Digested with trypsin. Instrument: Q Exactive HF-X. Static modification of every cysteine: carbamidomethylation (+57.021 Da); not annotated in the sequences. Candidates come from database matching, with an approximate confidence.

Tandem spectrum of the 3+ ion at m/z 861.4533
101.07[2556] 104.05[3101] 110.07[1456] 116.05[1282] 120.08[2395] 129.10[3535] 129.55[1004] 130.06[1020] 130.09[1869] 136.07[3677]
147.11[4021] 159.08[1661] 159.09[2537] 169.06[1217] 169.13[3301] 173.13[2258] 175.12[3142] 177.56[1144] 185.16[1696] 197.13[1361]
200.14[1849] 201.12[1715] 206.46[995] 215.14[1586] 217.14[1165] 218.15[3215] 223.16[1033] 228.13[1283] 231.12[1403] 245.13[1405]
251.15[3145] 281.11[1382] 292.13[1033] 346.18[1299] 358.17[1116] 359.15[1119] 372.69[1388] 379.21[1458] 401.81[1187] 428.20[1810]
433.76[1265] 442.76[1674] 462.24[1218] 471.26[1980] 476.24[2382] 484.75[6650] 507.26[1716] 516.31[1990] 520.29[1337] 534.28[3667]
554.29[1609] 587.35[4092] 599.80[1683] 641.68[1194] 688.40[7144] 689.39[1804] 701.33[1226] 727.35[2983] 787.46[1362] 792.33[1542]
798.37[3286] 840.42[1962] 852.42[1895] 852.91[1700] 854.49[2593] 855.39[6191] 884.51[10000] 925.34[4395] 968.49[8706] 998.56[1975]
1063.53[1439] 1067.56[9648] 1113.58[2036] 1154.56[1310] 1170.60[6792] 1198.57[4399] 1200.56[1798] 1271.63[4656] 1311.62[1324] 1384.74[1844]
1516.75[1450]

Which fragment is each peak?
147.11 is y1 | 218.15 is y2 | 516.31 is y5 | 587.35 is y6 | 688.40 is y7 | 787.46 is y8 | 884.51 is y9 | 442.76 is y9^2 | 998.56 is y10 | 1113.58 is y11 | 1170.60 is y12 | 1271.63 is y13 | 1384.74 is y14 | 251.15 is b2 | 379.21 is b3 | 507.26 is b4 | 727.35 is b6 | 855.39 is b7 | 428.20 is b7^2 | 968.49 is b8 | 484.75 is b8^2 | 1067.56 is b9 | 534.28 is b9^2 | 599.80 is b10^2 | 129.10 is y1-H2O | 130.09 is y1-NH3 | 200.14 is y2-H2O | 201.12 is y2-NH3 | 433.76 is y9-H2O^2 | 245.13 is b4-H2O^2 | 476.24 is b8-NH3^2 | 223.16 is a2 | 159.08 is internal-TG | 169.13 is internal-PV-CO | 197.13 is internal-PV | 215.14 is internal-LT | 231.12 is internal-VM | 292.13 is internal-YQ | 346.18 is internal-MLT | 358.17 is internal-TANA | 554.29 is internal-PVTANA | 101.07 is imm. Q | 104.05 is imm. M | 110.07 is imm. H | 136.07 is imm. Y

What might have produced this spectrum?
LHQQGYQLVMLTGDNPVTANAIAK [very high, 99%]

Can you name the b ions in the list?
b2, b3, b4, b6, b7, b8, b9 and b10.

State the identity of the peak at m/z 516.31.
m/z 516.31, ion y5, the last 5 residues (NAIAK), charge 1+.

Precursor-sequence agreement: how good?
Error in ppm: +2.2 (calculated m/z 861.4514).

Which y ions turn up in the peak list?
y1, y2, y5, y6, y7, y8, y9, y10, y11, y12, y13 and y14.